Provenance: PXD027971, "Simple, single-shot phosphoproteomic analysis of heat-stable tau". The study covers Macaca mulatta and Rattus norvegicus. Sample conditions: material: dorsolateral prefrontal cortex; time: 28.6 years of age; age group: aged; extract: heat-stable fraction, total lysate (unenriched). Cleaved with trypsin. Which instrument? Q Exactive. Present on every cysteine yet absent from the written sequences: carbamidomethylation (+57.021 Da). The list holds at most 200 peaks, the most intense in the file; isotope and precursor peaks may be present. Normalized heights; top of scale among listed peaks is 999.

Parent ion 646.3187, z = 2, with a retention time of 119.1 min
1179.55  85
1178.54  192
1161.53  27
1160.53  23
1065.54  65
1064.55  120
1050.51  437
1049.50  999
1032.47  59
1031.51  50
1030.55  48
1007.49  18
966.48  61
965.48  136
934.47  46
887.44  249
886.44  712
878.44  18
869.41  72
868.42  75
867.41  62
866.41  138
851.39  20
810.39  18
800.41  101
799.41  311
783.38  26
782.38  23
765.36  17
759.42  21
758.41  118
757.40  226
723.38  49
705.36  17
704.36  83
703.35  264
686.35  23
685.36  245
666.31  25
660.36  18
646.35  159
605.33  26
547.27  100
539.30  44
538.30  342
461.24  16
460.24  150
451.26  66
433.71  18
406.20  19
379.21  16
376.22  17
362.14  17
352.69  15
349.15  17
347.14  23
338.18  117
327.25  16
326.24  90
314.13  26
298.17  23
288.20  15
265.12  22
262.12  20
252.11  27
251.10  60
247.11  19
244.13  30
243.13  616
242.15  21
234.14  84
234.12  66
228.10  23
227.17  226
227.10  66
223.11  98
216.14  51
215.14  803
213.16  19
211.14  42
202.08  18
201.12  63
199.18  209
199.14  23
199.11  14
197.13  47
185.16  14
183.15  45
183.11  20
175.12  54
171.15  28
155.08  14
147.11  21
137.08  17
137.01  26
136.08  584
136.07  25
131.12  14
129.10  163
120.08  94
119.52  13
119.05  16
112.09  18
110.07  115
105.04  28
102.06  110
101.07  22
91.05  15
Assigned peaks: 338.18: y2, 451.26: y3, 538.30: y4, 685.36: y5, 799.41: y6, 886.44: y7, 1049.50: y8, 1178.54: y9, 243.13: b2, 406.20: b3, 782.38: y6-17, 869.41: y7-17, 1032.47: y8-17, 1160.53: y9-18, 215.14: a2, 183.11: int. SI-18, 201.12: int. SI, 202.08: int. SN, 223.11: int. YS-28, 234.12: int. NF-28, 251.10: int. YS, 262.12: int. NF, 349.15: int. SNF, 102.06: imm. E, 112.09: imm. R-17, 120.08: imm. F, 136.08: imm. Y, 137.08: imm. Y iso1, 216.14: a2 iso1, 539.30: y4 iso1, 800.41: y6 iso1, 887.44: y7 iso1, 1050.51: y8 iso1, 1161.53: y9-18 iso1
Putative peptide: LEYSNFSIRY
Posterior probability: 0.99
Precursor mass error: -1.2 ppm; Residues the ladder does not order: R9-Y10